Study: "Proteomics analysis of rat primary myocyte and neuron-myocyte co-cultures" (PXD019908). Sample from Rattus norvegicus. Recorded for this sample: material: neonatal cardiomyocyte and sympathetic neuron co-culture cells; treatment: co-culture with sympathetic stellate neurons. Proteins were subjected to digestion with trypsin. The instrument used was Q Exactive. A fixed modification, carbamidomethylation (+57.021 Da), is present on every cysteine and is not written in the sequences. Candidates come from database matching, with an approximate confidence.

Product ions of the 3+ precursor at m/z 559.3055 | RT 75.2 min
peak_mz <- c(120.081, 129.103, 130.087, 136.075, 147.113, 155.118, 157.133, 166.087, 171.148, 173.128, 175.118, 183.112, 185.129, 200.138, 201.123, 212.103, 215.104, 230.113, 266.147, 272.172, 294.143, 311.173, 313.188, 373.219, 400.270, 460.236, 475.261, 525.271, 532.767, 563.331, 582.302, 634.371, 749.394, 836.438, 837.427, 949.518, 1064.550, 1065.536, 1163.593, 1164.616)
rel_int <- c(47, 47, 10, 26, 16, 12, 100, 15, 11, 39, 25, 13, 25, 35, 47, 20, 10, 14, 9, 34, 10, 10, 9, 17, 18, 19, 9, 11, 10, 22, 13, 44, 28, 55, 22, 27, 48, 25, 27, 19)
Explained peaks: 175.118 is y1 +R, 272.172 is y2 +P, 400.270 is y3 +K, 563.331 is y4 +Y, 634.371 is y5 +A, 749.394 is y6 +D, 836.438 is y7 +S, 949.518 is y8 +L, 475.261 is y8++, 1064.550 is y9 +D, 532.767 is y9++, 1163.593 is y10 +V, 582.302 is y10++, 185.129 is b2 +AI, 313.188 is b3 +Q, 157.133 is a2, 173.128 is internal-TV-CO, 183.112 is internal-TV-H2O, 201.123 is internal-TV, 212.103 is internal-QT-H2O, 215.104 is internal-VD, 230.113 is internal-QT, 136.075 is imm(Y)
Proposed peptide: AIQTVVDLSDAYKPR, probability 99%
PTMs: none | Formula: C74H122N20O24 | Mass error: +0.3 ppm | Intensity explained: 66% | Bonds covered: 12 of 14 | Protein match: Coiled-coil domain-containing protein 93 (Ccdc93, Q5BJT7) | Observed mass: 1674.895 Da